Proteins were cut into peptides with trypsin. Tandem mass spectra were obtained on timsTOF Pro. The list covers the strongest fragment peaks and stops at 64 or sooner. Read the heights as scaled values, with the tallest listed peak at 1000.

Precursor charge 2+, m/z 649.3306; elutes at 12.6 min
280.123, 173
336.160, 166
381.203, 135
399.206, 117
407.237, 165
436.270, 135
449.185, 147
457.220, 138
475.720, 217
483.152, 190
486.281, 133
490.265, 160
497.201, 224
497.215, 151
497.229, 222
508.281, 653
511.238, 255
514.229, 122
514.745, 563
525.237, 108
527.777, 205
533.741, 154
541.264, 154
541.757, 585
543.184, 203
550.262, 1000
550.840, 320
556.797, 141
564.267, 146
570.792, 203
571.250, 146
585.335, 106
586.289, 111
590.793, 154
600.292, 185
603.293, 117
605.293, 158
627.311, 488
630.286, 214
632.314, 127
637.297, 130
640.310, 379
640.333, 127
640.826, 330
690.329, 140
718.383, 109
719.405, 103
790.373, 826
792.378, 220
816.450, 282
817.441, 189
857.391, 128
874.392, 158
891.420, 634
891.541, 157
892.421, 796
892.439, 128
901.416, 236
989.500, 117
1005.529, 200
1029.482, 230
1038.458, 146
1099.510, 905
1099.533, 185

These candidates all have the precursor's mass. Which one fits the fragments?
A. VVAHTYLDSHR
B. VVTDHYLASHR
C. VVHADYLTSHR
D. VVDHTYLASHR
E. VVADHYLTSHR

A (VVAHTYLDSHR).

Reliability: very high
Marked peaks: [(399.21, "y3"), (514.23, "y4"), (627.31, "y5"), (790.37, "y6"), (891.42, "y7"), (514.75, "y8++"), (1099.53, "y9"), (550.26, "y9++"), (407.24, "b4"), (508.28, "b5"), (381.20, "y3-H2O"), (497.22, "y4-NH3"), (874.39, "y7-NH3"), (541.26, "y9-H2O++"), (541.76, "y9-NH3++"), (590.79, "y10-H2O++"), (490.27, "b5-H2O"), (640.33, "parent-H2O++"), (640.83, "parent-NH3++")]